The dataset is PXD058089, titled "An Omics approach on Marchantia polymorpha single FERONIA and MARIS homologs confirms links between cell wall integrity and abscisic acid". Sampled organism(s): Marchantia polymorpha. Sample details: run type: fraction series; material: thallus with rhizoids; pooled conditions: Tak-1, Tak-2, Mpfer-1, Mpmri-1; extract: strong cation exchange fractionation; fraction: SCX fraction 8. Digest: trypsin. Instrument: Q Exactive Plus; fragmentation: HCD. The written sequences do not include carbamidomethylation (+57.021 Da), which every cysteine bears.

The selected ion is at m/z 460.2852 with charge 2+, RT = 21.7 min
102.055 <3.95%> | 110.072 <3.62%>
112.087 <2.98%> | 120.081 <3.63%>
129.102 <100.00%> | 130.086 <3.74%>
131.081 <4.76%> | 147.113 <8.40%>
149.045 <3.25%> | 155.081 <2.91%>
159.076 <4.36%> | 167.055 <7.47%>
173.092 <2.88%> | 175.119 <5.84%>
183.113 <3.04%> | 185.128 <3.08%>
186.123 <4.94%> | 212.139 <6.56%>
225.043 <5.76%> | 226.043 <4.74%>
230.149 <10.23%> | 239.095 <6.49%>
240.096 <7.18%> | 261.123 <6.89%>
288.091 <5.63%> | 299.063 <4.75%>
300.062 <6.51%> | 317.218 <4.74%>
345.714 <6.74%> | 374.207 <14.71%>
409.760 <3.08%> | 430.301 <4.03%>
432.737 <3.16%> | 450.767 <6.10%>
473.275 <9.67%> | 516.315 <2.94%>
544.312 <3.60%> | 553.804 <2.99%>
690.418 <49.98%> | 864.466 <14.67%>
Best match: TKPYLVAK
Estimated probability: 99%
Molecular formula: C44H74N10O11 | Precursor mass error: +2.2 ppm | Share of listed intensity explained: 63% | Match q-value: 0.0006 | Measured neutral mass: 918.556 Da | Residues whose order the peaks leave open: P3-Y4, V6-A7
Labelled peaks: 129.10: y1-H2O, 690.42: y6, 374.21: int(PYL), 230.15: b2, 473.28: int(PYLV), 147.11: y1, 345.71: y6++, 212.14: b2-H2O, 317.22: y3, 430.30: y4, 130.09: y1-NH3, 544.31: int(PYLVA), 409.76: y7++